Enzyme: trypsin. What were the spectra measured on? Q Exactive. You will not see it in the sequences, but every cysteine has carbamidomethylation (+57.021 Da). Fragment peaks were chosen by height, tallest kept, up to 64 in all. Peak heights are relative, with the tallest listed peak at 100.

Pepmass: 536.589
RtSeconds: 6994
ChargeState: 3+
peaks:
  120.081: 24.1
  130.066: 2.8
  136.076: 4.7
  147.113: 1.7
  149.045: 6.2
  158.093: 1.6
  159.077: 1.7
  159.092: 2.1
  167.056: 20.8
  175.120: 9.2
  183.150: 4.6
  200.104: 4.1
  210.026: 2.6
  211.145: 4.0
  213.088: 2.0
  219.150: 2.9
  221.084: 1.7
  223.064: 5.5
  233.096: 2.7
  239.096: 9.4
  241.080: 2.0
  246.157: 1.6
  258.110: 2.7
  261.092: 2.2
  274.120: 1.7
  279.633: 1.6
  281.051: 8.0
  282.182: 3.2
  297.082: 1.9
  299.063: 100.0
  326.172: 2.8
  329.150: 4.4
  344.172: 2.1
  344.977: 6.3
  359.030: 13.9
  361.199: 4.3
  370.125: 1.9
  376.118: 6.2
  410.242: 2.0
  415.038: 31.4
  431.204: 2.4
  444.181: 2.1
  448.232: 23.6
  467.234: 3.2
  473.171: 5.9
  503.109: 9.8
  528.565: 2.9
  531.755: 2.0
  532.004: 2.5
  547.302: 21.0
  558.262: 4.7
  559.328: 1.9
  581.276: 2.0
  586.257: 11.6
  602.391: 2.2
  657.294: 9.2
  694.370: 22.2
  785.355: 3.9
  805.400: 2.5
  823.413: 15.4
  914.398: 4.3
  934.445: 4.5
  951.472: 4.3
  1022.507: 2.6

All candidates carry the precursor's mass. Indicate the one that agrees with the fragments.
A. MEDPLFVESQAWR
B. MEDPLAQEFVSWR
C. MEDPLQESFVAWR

Answer: B

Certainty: firm, 99%
Peak labels:
- 120.081: imm(F)
- 448.232: y3
- 694.370: y5
- 547.302: y4
- 823.413: y6
- 586.257: b5
- 657.294: b6
- 175.120: y1
- 376.118: b3
- 473.171: b4
- 558.262: a5
- 934.445: y7-NH3
- 329.150: internal AQE
- 914.398: b8
- 951.472: y7
- 361.199: y2
- 785.355: b7
- 282.182: internal PLA
- 467.234: y7-H2O++
- 326.172: internal DPL
- 233.096: a2
- 1022.507: y8
- 805.400: y6-H2O
- 431.204: y3-NH3
- 261.092: b2
- 159.092: imm(W)
- 344.172: y2-NH3
- 410.242: internal PLAQ
- 158.093: y1-NH3